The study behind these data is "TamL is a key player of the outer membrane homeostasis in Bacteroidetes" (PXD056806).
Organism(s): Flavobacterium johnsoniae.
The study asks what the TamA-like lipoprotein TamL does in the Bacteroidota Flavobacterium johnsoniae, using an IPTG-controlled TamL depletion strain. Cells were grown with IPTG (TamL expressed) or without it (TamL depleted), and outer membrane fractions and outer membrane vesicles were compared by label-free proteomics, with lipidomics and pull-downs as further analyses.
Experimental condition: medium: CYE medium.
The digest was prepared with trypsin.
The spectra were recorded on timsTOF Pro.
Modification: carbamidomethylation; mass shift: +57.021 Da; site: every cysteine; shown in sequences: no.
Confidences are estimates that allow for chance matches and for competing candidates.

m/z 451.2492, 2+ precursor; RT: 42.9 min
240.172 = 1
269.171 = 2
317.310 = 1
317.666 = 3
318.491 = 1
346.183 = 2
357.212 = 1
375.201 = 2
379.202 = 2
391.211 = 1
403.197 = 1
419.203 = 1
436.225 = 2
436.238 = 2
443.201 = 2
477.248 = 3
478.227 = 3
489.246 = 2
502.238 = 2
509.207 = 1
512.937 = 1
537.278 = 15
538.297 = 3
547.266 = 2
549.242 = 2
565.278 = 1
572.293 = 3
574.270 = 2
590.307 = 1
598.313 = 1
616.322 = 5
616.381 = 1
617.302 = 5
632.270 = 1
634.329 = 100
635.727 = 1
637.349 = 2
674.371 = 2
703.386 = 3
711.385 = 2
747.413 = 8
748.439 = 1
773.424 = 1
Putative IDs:
- GPIPTGFGR (almost certain)
Mods: none; Elemental formula: C41H64N12O11; Precursor mass error: +2.3 ppm; Bond coverage: 5 of 8; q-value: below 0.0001; Taxon: Flavobacterium johnsoniae; Order taken from the database: G1-P2, F7-R9
Fragment assignments: [(634.329, "y6"), (537.278, "y5"), (747.413, "y7"), (617.302, "y6-NH3"), (616.322, "y6-H2O"), (317.666, "y6(2+)"), (436.225, "y4"), (379.202, "y3"), (403.197, "internal PTGF"), (419.203, "y4-NH3"), (240.172, "a3")]